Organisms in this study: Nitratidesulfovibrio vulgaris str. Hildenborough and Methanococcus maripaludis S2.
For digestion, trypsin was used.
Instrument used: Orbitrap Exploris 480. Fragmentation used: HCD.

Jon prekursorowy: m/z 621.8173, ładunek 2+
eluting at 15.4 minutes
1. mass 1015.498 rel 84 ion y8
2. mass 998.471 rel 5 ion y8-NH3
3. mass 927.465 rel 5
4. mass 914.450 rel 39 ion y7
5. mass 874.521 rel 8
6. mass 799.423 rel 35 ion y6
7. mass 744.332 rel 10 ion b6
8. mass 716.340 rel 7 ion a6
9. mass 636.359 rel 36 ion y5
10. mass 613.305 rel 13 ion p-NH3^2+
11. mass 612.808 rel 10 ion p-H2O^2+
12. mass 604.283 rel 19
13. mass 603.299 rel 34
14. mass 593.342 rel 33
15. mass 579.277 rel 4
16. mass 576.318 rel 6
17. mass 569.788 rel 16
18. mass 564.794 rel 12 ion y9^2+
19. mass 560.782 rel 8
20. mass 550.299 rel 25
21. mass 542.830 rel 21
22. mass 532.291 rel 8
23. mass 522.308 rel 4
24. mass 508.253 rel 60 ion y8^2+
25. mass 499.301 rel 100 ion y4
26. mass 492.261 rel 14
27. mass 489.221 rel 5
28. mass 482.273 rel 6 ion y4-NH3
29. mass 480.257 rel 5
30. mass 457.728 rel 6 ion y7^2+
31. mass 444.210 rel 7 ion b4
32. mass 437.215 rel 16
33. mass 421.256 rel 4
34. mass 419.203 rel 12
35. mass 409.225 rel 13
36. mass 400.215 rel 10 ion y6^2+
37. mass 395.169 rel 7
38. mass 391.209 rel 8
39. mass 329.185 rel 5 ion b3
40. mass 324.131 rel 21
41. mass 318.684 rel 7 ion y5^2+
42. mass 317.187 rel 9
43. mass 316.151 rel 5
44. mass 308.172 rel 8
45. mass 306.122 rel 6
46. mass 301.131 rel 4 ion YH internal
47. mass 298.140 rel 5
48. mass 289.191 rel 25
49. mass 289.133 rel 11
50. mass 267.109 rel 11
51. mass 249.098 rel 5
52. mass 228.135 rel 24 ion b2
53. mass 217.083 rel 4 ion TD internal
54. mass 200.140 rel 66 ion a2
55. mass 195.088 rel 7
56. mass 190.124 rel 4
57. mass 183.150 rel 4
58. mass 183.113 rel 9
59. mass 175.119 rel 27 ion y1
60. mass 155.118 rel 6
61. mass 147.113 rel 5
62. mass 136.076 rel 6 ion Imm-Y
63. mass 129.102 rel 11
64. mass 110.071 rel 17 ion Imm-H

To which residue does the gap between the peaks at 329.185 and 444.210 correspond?
Between the peaks lies a gap of 115.025, matching aspartate (D), for which the residue mass is 115.027.

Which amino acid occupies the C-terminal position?
Arginine, R.

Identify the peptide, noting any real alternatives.
#1 NLTDYHPQVR - 99%